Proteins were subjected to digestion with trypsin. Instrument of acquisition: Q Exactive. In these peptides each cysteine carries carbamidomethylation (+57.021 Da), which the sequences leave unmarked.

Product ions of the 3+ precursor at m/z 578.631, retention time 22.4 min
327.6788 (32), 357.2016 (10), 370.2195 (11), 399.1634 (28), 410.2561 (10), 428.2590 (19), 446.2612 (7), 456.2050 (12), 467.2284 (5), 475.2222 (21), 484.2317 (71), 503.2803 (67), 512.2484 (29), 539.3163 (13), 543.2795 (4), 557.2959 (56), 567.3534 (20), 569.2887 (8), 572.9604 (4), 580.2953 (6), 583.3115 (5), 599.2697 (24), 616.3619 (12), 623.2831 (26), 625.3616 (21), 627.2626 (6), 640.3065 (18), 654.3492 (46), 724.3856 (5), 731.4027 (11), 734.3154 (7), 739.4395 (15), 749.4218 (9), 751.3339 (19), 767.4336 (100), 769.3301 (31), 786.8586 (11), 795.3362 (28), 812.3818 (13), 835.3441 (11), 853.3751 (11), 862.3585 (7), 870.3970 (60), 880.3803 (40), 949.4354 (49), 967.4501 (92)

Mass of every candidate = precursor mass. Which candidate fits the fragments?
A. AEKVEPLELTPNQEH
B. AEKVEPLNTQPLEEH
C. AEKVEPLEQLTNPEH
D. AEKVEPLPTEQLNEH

Answer: D

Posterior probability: 0.99
Annotated peaks: 399.1634 = y3; 512.2484 = y4; 640.3065 = y5; 870.3970 = y7; 967.4501 = y8; 484.2317 = y8++; 557.2959 = b5; 654.3492 = b6; 327.6788 = b6++; 767.4336 = b7; 623.2831 = y5-NH3; 751.3339 = y6-H2O; 853.3751 = y7-NH3; 949.4354 = y8-H2O; 475.2222 = y8-H2O++; 580.2953 = y10-H2O++; 749.4218 = b7-H2O; 739.4395 = a7; 572.9604 = parent-NH3+++